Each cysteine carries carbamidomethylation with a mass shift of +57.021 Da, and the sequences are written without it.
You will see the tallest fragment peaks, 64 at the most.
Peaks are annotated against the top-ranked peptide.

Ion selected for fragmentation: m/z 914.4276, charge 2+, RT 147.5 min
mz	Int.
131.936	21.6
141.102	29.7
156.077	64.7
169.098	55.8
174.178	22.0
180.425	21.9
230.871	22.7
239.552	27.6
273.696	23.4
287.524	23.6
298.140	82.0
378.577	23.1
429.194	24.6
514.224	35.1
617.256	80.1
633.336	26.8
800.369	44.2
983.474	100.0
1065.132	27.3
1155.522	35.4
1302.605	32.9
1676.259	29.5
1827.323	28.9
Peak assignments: y1 (156.077); internal PAE (298.140); y4 (514.224); internal PAEFGD (617.256); y15(2+) (800.369); y9 (983.474); y11 (1155.522); y12 (1302.605)
Plausible peptides: {"LDPAEFGDPTSAITEQH": "90%"}
Chemical formula: C79H118N20O30 | Monoisotopic mass: 1826.8323 Da | Mass error: +4.6 ppm | Intensity explained: 54% | Bond coverage: 6 of 16 | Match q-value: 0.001 | Species: Physcomitrium patens | Measured neutral mass: 1826.841 Da | Cleavage: one end was not made by the enzyme | Order taken from the database: L1-D2, P3-E5, G7-D8, P9-I13, T14-Q16

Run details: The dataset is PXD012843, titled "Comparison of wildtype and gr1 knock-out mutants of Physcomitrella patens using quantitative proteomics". The sample originates from Physcomitrium patens. Sample conditions: material: protonema; treatment: high light; time: 1 h; mixed genotypes: wild type background (plastid roGFP2 sensor line) and gr1 knockout. Digestion: trypsin. Fragmentation by HCD; spectra measured on Q Exactive.